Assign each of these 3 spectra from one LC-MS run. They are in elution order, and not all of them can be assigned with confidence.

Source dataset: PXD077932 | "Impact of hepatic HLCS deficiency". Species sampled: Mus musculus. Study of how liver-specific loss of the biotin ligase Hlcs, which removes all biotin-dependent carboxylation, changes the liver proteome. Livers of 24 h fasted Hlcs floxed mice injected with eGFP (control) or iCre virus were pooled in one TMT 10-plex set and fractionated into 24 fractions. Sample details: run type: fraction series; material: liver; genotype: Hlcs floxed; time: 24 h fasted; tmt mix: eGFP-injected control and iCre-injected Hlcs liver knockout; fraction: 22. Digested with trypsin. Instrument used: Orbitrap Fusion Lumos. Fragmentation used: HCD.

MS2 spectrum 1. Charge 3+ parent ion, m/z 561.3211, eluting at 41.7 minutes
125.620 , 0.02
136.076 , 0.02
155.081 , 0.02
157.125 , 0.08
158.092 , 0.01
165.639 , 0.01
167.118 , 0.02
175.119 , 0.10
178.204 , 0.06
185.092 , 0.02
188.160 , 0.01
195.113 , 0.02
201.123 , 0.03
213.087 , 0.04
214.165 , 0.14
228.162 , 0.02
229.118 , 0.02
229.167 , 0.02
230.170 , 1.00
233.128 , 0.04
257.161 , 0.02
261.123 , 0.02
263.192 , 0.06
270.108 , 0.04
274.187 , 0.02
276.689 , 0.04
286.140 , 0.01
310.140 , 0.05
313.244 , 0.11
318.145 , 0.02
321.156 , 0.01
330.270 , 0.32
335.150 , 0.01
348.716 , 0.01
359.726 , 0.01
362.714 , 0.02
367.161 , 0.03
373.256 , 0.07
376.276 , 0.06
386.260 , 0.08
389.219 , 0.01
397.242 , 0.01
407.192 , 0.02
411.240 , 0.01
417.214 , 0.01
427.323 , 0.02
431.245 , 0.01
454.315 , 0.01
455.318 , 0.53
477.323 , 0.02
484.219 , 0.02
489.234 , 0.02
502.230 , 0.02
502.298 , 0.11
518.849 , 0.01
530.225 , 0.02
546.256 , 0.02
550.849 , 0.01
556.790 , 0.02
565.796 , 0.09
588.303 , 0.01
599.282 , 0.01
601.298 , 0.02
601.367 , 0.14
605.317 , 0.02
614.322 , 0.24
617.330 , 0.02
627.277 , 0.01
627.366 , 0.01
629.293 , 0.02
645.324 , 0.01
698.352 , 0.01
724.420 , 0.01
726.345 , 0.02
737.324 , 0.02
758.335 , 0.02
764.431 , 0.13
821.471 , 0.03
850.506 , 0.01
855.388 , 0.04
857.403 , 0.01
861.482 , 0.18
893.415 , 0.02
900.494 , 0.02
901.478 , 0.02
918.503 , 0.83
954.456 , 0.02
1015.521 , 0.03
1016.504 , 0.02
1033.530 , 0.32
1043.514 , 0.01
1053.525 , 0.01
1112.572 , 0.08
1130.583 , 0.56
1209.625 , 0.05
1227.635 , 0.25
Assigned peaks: 175.119 (y1 +R) | 274.187 (y2 +V) | 373.256 (y3 +V) | 502.298 (y4 +E) | 601.367 (y5 +V) | 764.431 (y6 +Y) | 861.482 (y7 +P) | 431.245 (y7^2) | 918.503 (y8 +G) | 1033.530 (y9 +D) | 1130.583 (y10 +P) | 565.796 (y10^2) | 1227.635 (y11 +P) | 614.322 (y11^2) | 455.318 (b2 +K(tmt)P) | 228.162 (b2^2) | 276.689 (b3^2 +P) | 821.471 (b6 +PDG) | 411.240 (b6^2) | 158.092 (y1-NH3) | 257.161 (y2-NH3) | 900.494 (y8-H2O) | 901.478 (y8-NH3) | 1015.521 (y9-H2O) | 1016.504 (y9-NH3) | 1112.572 (y10-H2O) | 556.790 (y10-H2O^2) | 1209.625 (y11-H2O) | 605.317 (y11-H2O^2) | 330.270 (a1) | 427.323 (a2) | 155.081 (internal GP) | 167.118 (internal PP-CO) | 185.092 (internal PD-CO) | 195.113 (internal PP) | 201.123 (internal VE-CO) | 213.087 (internal PD) | 229.118 (internal VE) | 233.128 (internal PY-CO) | 261.123 (internal PY) | 270.108 (internal PDG) | 310.140 (internal PPD) | 318.145 (internal GPY) | 367.161 (internal PPDG) | 407.192 (internal PPPD) | 417.214 (internal GPYV) | 489.234 (internal PYVE) | 530.225 (internal PDGPY) | 588.303 (internal PYVEV) | 627.277 (internal PPDGPY) | 629.293 (internal PDGPYV) | 136.076 (imm. Y) | 230.170 (cleaved tag)
Top hit: K(tmt)PPPDGPYVEVVR
Est. probability: 0.95
Other candidates: n/a
Bond coverage: 11 of 12

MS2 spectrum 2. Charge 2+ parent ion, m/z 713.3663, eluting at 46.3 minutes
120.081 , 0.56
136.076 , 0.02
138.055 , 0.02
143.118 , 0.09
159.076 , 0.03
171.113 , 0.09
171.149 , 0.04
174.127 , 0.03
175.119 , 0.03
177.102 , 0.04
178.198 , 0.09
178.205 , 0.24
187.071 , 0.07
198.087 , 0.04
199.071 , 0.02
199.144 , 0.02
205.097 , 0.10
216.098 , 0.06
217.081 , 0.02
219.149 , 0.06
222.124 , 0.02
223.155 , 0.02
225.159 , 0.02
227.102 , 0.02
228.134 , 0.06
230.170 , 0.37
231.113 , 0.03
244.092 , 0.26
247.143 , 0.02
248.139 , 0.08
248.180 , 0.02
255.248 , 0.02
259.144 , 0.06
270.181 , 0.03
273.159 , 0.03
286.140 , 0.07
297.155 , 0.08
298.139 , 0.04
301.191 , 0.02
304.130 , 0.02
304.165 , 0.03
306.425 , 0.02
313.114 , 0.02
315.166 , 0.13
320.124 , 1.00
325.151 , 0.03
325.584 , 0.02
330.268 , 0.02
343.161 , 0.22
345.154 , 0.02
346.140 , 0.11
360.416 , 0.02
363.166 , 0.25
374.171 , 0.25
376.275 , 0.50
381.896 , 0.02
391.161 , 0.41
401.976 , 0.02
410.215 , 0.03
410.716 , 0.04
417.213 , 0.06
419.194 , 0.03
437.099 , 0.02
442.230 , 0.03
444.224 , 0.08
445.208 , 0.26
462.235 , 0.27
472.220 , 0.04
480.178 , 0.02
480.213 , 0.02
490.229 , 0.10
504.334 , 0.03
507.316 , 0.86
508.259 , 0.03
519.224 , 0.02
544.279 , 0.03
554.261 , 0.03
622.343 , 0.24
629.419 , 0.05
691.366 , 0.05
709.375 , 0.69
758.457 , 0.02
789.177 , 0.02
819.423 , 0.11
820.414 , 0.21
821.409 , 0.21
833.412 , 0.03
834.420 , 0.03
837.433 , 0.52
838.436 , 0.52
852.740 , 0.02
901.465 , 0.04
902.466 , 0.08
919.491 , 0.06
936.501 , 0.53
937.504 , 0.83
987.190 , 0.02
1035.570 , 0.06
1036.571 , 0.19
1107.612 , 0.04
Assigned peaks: 376.275 (y1 +K(tmt)) | 507.316 (y2 +M) | 622.343 (y3 +D) | 709.375 (y4 +S) | 837.433 (y5 +Q) | 936.501 (y6 +V) | 1035.570 (y7 +V) | 205.097 (b2 +FG) | 320.124 (b3 +D) | 391.161 (b4 +A) | 490.229 (b5 +V) | 691.366 (y4-H2O) | 819.423 (y5-H2O) | 820.414 (y5-NH3) | 410.215 (y5-H2O^2) | 472.220 (b5-H2O) | 177.102 (a2) | 363.166 (a4) | 462.235 (a5) | 143.118 (internal AV-CO) | 159.076 (internal DA-CO) | 171.113 (internal AV) | 171.149 (internal VV-CO) | 187.071 (internal DA) | 198.087 (internal QS-H2O) | 199.144 (internal VV) | 216.098 (internal QS) | 228.134 (internal VQ) | 244.092 (internal GDA) | 270.181 (internal AVV) | 286.140 (internal DAV) | 297.155 (internal VQS-H2O) | 315.166 (internal VQS) | 343.161 (internal GDAV) | 120.081 (imm. F) | 230.170 (cleaved tag) | 838.436 (y5 iso1)
Top hit: FGDAVVQSDMK(tmt)
Est. probability: 0.99
Other candidates: n/a
Bond coverage: 9 of 10

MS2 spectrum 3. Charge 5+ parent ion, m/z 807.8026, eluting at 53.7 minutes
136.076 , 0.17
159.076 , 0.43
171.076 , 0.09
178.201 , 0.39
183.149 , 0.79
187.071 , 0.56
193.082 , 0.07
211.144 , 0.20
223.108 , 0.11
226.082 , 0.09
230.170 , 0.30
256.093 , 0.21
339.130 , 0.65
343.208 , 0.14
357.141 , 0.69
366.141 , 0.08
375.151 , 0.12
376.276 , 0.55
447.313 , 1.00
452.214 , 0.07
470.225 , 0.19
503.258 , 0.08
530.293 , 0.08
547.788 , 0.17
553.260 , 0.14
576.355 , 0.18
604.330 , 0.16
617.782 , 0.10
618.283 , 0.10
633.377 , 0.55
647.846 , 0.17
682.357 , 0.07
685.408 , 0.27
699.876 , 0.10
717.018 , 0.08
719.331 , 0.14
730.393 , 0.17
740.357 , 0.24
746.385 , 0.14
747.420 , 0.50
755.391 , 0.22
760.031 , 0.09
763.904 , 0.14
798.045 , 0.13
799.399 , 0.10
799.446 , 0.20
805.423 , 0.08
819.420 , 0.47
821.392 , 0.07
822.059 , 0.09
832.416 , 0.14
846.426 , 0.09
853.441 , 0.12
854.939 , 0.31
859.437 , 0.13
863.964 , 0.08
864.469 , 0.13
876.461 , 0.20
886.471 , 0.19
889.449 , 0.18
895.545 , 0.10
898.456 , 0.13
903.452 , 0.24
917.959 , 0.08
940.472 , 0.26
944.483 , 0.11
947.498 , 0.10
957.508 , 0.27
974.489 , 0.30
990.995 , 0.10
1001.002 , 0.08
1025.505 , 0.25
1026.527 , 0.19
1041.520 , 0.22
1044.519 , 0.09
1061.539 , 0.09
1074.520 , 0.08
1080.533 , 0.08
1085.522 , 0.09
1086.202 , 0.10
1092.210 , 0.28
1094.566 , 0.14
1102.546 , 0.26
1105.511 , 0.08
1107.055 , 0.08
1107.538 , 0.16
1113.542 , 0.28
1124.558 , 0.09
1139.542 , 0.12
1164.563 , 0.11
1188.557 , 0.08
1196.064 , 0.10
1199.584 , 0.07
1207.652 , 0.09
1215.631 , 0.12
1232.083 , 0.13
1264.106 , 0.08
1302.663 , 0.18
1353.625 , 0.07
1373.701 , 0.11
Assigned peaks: 376.276 (y1 +K(tmt)) | 447.313 (y2 +A) | 576.355 (y3 +E) | 633.377 (y4 +G) | 747.420 (y5 +N) | 876.461 (y6 +E) | 947.498 (y7 +A) | 1061.539 (y8 +N) | 187.071 (b2 +DA) | 375.151 (b4 +ST) | 730.393 (y5-NH3) | 859.437 (y6-NH3) | 1044.519 (y8-NH3) | 256.093 (b3-H2O) | 357.141 (b4-H2O) | 470.225 (b5-H2O) | 853.441 (b14-H2O^2) | 159.076 (a2) | 685.408 (internal PETK(tmt)) | 895.545 (internal PIPETK(tmt)) | 230.170 (cleaved tag)
Top hit: DASTIPIPETK(tmt)PEDVK(tmt)DEC(cam)NM(ox)ENAENGEAK(tmt)
Est. probability: 0.65
Other candidates: DASTIPIP(ox)ETK(tmt)PEDVK(tmt)DEC(cam)NMENAENGEAK(tmt) (confidence 0.10); DASTIP(ox)IPETK(tmt)PEDVK(tmt)DEC(cam)NMENAENGEAK(tmt) (confidence 0.10)
Same sequence; the site is what is uncertain.